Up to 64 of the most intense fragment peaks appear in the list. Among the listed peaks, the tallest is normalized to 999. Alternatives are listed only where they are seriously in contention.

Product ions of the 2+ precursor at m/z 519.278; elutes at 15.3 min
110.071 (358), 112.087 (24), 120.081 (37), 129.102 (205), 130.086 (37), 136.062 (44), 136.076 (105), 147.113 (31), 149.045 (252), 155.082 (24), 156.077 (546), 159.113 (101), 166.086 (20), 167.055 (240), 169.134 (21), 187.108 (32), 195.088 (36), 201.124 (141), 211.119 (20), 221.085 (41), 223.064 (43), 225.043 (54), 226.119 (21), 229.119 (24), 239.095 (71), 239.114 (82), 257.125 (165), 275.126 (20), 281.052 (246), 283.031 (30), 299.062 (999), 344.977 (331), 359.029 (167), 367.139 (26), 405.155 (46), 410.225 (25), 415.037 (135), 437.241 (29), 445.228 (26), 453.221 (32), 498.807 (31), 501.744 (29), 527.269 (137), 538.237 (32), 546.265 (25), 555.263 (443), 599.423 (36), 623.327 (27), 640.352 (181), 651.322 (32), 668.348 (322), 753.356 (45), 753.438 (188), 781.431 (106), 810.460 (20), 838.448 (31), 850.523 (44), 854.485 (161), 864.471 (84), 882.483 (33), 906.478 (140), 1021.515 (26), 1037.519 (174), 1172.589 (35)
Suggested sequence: SRSSHLITH [98%]
Chemical formula: C43H72N16O14 | Calculated monoisotopic mass: 1036.5414 Da | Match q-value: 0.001 | Protein: Zinc finger protein 436 (ZNF436, Q9C0F3) | Residues: 372-380 | Neutral mass: 1036.541 Da | Order not fixed by the main ion series: S1-H5
Matched peaks: 156.077 -> y1, 555.263 -> b5, 110.071 -> H immonium, 668.348 -> b6, 753.438 -> a7, 640.352 -> a6, 257.125 -> y2, 854.485 -> a8, 527.269 -> a5, 781.431 -> b7, 864.471 -> b8-H2O, 239.114 -> y2-H2O, 882.483 -> b8, 651.322 -> b6-NH3, 538.237 -> b5-NH3, 112.087 -> R-NH3 immonium

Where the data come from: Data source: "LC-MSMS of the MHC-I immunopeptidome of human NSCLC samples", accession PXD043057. The sample is from Homo sapiens. The sample: material: lung tumor tissue; clinical group: non-small cell lung carcinoma; extract: MHC class I immunoprecipitation (W6/32), eluted peptides. The analysis was done without digesting the sample with a protease. Instrument used: orbitrap.